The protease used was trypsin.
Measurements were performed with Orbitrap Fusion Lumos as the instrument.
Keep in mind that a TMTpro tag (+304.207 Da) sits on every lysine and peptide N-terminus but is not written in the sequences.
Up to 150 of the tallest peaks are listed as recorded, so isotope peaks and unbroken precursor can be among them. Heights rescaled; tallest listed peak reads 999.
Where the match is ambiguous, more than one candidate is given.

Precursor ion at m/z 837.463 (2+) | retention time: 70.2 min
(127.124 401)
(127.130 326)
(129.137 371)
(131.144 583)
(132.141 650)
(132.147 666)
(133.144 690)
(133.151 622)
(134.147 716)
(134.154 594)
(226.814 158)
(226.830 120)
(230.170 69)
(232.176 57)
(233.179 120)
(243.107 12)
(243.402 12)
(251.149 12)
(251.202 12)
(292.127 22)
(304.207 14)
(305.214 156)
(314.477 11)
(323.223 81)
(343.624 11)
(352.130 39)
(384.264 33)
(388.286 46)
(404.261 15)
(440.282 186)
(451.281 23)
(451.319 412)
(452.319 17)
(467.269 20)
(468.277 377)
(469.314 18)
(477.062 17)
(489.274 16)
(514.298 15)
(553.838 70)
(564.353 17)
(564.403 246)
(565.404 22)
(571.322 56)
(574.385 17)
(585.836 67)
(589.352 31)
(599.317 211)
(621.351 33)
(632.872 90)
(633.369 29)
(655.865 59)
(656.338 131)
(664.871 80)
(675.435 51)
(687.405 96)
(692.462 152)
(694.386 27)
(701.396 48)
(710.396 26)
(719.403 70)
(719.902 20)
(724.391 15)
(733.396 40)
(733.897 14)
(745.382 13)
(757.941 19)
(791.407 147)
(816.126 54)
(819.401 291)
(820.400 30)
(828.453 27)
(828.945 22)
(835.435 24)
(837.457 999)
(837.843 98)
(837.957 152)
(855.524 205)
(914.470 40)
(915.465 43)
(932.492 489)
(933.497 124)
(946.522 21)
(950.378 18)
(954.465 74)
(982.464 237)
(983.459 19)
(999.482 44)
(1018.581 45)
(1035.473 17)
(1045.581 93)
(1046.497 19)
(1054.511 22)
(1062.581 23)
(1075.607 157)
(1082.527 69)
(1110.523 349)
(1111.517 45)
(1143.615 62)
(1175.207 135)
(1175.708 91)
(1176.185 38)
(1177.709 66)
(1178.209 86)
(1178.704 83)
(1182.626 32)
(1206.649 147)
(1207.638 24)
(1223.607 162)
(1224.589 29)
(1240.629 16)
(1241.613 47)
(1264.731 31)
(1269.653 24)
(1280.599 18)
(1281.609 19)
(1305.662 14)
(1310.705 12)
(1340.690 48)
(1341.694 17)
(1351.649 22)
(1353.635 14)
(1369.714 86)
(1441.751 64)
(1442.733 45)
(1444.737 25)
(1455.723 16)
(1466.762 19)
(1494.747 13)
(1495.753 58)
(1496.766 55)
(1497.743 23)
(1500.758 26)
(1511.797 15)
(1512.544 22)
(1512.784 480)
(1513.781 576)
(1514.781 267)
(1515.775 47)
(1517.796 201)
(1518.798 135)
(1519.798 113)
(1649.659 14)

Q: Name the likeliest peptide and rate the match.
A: YMGYYQLK
Match probability: 99%

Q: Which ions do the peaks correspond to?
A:
127.124	tag reporter
127.130	tag reporter
129.137	tag reporter
131.144	tag reporter
132.141	tag reporter
132.147	tag reporter
133.144	tag reporter
133.151	tag reporter
134.147	tag reporter
134.154	tag reporter
305.214	cleaved tag
352.130	internal-MGY
440.282	a_1
451.319	y_1
452.319	y_1+i
468.277	b_1
564.403	y_2
565.404	y_2+i
571.322	a_2
599.317	b_2
656.338	b_3
675.435	y_3-NH3
692.462	y_3
791.407	a_4
819.401	b_4
820.400	b_4+i
828.453	parent-H2O^2
837.457	parent^2
837.957	parent^2+i
855.524	y_4
954.465	a_5
982.464	b_5
983.459	b_5+i
1018.581	y_5
1075.607	y_6
1082.527	a_6
1110.523	b_6
1111.517	b_6+i
1206.649	y_7
1223.607	b_7

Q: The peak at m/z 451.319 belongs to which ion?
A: The peak at m/z 451.319 belongs to y_1, i.e. the last residue (K), charge 1+.